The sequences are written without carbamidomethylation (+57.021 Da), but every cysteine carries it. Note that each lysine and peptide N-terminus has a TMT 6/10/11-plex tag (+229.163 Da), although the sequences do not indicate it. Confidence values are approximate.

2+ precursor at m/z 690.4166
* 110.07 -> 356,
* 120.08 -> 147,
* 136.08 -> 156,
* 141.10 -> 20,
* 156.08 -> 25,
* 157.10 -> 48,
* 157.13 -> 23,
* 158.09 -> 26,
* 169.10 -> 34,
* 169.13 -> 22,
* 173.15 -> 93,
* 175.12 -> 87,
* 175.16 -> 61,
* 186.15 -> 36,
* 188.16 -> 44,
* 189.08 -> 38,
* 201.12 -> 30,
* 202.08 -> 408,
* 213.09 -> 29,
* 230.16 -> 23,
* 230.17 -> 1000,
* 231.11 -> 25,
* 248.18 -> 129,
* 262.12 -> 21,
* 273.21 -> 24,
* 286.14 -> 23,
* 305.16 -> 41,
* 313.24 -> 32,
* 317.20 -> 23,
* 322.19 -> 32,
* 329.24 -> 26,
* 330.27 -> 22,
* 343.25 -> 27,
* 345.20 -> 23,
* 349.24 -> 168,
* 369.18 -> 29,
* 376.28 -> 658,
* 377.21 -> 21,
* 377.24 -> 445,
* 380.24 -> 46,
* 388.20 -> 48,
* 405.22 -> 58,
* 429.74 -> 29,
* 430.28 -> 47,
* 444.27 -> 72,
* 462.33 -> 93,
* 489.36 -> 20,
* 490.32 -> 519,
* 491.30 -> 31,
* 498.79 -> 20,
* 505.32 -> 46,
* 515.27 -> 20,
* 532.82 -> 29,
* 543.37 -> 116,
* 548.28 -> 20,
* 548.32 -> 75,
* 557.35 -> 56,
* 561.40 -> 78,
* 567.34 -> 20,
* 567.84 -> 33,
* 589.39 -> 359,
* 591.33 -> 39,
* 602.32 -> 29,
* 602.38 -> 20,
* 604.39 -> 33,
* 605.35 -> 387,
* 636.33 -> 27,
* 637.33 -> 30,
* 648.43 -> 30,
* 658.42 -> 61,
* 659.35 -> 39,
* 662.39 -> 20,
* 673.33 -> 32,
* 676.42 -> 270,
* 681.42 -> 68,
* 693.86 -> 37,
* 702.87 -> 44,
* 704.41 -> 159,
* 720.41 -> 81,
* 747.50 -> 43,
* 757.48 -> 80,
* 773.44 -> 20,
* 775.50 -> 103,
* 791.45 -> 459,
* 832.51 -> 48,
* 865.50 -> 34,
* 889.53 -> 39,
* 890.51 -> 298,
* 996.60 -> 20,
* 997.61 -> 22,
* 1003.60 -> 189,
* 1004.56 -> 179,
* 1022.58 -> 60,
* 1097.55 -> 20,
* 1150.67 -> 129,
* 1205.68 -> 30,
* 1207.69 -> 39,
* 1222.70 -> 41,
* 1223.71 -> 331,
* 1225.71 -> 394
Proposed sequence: FLVSVGGDK [0.99]
Mods: only the fixed ones | Precursor mass error: -2.9 ppm | Explained intensity: 59% | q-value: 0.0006 | Observed mass: 1378.819 Da
Identified fragments:
Imm-F 120.08
internal VG 157.10
cleaved tag 230.17
a1 349.24
y1 376.28
b1 377.24
a2 462.33
b2 490.32
y2 491.30
y3 548.32
a3 561.40
b3 589.39
y4 605.35
a4 648.43
b4-H2O 658.42
b4 676.42
p-H2O 2+ 681.42
y5 704.41
a5 747.50
b5-H2O 757.48
y6-H2O 773.44
b5 775.50
y6 791.45
b6 832.51
b7 889.53
y7 890.51
y8 1003.60
b8 1004.56

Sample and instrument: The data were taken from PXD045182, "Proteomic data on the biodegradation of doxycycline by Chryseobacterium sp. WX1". The specimen is from Chryseobacterium sp. P567. Conditions of this sample: strain: WX1; material: cells; time: 24 h; medium: doxycycline degradation medium. Digestion enzyme: trypsin. How were the spectra acquired? On Orbitrap Exploris 480, using HCD.